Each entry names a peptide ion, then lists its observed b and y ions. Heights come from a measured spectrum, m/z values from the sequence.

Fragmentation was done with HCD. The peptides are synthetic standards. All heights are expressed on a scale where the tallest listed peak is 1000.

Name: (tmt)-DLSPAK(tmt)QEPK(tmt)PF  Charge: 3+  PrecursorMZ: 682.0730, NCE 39
(263.139 320) y2
(345.197 1000) b1
(458.281 420) b2
(535.834 220) b6++
(545.313 580) b3
(599.863 240) b7++
(620.397 70) y3
(642.366 40) b4
(664.385 380) b8++
(666.408 40) y7++
(701.927 20) y8++
(712.911 60) b9++
(713.403 190) b5
(717.450 500) y4
(750.453 180) y9++
(793.969 80) y10++
(846.492 80) y5
(850.511 60) y11++
(974.551 50) y6
(1070.661 30) b6
(1198.720 30) b7
(1327.762 60) b8

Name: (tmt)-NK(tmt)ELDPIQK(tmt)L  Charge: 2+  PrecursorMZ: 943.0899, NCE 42
(344.213 190) b1
(489.360 310) y2
(529.816 290) b5++
(578.342 30) b6++
(617.418 290) y3
(634.884 30) b7++
(698.914 10) b8++
(701.471 180) b2
(730.502 60) y4
(827.555 770) y5
(830.514 390) b3
(877.543 20) b9++
(942.582 100) y6
(943.598 270) b4
(1055.666 40) y7
(1058.625 1000) b5
(1155.677 30) b6
(1184.709 10) y8
(1268.761 50) b7
(1396.820 40) b8

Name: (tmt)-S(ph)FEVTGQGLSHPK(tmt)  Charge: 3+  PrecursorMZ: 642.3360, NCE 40
(237.168 20) y2++
(305.697 40) y3++
(349.213 10) y4++
(376.276 190) y1
(397.169 40) b1
(434.266 10) y6++
(473.328 1000) y2
(610.387 30) y3
(673.280 70) b3
(697.419 50) y4
(772.348 70) b4
(867.525 20) y6
(873.396 10) b5
(1115.497 20) b8

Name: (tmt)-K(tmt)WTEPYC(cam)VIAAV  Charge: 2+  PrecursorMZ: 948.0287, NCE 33
(189.123 30) y2
(260.160 10) y3
(373.245 10) y4
(587.428 40) b1
(632.361 110) b6++
(712.376 910) b7++
(761.910 1000) b8++
(773.507 20) b2
(818.452 600) b9++
(853.971 360) b10++
(874.555 20) b3
(889.489 80) b11++
(1003.598 120) b4
(1263.714 30) b6
(1423.744 30) b7
(1522.813 20) b8